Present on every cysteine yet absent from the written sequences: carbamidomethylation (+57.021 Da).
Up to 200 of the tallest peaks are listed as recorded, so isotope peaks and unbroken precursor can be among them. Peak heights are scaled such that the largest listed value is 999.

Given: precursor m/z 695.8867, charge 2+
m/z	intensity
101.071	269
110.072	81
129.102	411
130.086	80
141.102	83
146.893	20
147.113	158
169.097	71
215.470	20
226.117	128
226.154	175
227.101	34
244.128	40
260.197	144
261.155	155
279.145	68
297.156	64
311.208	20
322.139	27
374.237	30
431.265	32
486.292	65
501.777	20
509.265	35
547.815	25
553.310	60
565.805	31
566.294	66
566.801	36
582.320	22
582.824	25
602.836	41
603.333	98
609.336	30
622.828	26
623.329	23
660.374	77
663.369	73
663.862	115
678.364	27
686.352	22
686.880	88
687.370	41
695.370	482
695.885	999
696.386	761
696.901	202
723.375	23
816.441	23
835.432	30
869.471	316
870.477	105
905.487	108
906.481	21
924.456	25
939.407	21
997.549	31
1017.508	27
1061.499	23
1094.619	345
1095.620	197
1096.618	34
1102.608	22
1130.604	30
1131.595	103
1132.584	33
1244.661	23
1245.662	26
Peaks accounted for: 101.071 is imm(Q) | 129.102 is y1-H2O+ | 130.086 is y1-NH3+ | 141.102 is a2+ | 147.113 is y1+ | 169.097 is b2+ | 226.117 is int(PQ) | 226.154 is int(PK) | 227.101 is int(PE) | 260.197 is y2+ | 279.145 is b3-H2O+ | 297.156 is b3+ | 486.292 is y4+ | 501.777 is b10++ | 547.815 is y10++ | 566.294 is b11++ | 566.801 is b11++ isotope | 582.320 is y5-H2O+ | 602.836 is y11-H2O++ | 603.333 is y11-NH3++ | 609.336 is int(PKPTAN) | 622.828 is b12++ | 623.329 is b12++ isotope | 660.374 is y12++ | 686.880 is precursor-H2O++ | 687.370 is precursor-NH3++ | 695.885 is precursor++ | 696.386 is precursor++ isotope | 869.471 is y8+ | 870.477 is y8+ isotope | 905.487 is b9+ | 1094.619 is y10+ | 1095.620 is y10+ isotope | 1096.618 is y10+ 2nd isotope | 1244.661 is b12+ | 1245.662 is b12+ isotope
Candidate: APQPKPTANPEIK
Assignment confidence: almost certain, 99%
Chemical formula: C62H103N17O19; Theoretical neutral mass: 1389.7616 Da; Matched intensity: 73%; Cleavages seen: 8 of 12; Protein match: Aldehyde dehydrogenase domain-containing protein (100119724, A0A7M7QAD0); Location: 2-14; Organism: Nasonia vitripennis; Measured neutral mass: 1389.759 Da

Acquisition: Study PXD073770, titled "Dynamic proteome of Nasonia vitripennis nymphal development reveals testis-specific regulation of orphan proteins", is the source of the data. Sample organism: Nasonia vitripennis. Enzymatic digestion was performed using trypsin. For these measurements the instrument was Q Exactive HF.